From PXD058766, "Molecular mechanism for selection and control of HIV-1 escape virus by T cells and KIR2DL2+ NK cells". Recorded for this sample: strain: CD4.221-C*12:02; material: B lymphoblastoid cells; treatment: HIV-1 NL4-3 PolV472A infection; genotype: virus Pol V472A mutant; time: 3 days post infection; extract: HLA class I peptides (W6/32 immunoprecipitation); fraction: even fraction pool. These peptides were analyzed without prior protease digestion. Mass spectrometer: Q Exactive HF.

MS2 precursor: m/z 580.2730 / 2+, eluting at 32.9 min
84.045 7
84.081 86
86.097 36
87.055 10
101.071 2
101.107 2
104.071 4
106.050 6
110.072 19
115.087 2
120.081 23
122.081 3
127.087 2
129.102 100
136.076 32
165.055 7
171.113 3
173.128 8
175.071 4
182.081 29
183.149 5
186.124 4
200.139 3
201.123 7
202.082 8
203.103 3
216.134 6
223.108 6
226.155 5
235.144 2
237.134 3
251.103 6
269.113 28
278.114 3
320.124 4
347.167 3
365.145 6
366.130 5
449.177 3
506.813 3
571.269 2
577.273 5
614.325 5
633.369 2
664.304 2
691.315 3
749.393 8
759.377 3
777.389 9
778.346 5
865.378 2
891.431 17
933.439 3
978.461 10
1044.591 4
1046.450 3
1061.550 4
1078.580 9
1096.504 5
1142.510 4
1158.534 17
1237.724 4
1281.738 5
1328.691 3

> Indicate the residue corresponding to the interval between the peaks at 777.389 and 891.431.
The residue mass of asparagine (N) is 114.043, which matches the gap of 114.042.

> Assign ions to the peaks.
- y1 +Y, 182.08
- y2 +S, 269.11
- y11, 1046.45
- b2 +LS, 201.12
- b8, 614.33
- b9 +Y, 777.39
- b10 +N, 891.43
- b11 +S, 978.46
- y2-H2O, 251.10
- y3-H2O, 365.15
- y3-NH3, 366.13
- b9-H2O, 759.38
- a2, 173.13
- a9, 749.39
- precursor-H2O²⁺, 571.27
- int GGY, 278.11
- imm. K-NH3, 84.08
- imm. L/I, 86.10
- imm. N, 87.06
- imm. K, 101.11
- imm. Y, 136.08

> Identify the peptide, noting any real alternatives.
LSKGGGGGYNSY
Confidence: confident, 99%
Close rivals: none in contention

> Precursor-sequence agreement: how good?
Error +0.8 ppm vs. calculated m/z 580.2726.

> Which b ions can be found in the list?
b2, b8, b9, b10 and b11.

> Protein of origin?
Heterogeneous nuclear ribonucleoprotein A0 (HNRNPA0, Q13151, Homo sapiens), residues 209 to 220.